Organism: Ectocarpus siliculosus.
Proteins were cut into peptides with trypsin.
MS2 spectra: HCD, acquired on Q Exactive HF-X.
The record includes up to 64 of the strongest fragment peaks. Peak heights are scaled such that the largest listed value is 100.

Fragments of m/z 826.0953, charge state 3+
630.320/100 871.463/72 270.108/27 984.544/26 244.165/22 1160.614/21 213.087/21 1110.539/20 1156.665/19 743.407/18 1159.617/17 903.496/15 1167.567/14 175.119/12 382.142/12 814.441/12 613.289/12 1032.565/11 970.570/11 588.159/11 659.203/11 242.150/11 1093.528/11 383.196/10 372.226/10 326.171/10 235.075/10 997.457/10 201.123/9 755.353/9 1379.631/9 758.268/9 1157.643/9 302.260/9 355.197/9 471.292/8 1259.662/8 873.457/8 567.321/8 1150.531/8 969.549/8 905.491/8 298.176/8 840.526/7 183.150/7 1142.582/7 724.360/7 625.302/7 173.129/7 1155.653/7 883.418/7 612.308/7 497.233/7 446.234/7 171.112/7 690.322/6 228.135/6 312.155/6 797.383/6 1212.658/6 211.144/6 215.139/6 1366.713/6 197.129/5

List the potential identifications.
N[Deamidated]TLGPDGVQNLGPDIIGALPSGNQK
How sure: 0.90
Alternatives: none

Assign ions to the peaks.
630.320 y6 | 871.463 y9 | 270.108 GPD internal | 984.544 y10 | 213.087 PD internal | 1110.539 b11 | 743.407 y7 | 1167.567 b12 | 814.441 y8 | 613.289 y6-NH3 | 242.150 IGA internal | 326.171 PDI internal | 997.457 b10 | 755.353 b8 | 1379.631 b14 | 355.197 LPSG internal | 1150.531 b12-NH3 | 298.176 LPS internal | 183.150 LP-CO internal | 883.418 b9 | 612.308 y6-H2O | 497.233 PDGVQ internal | 446.234 y4 | 171.112 LG internal | 228.135 VQ internal | 312.155 b3-H2O | 1212.658 y12 | 211.144 LP internal | 215.139 TL internal | 197.129 TL-H2O internal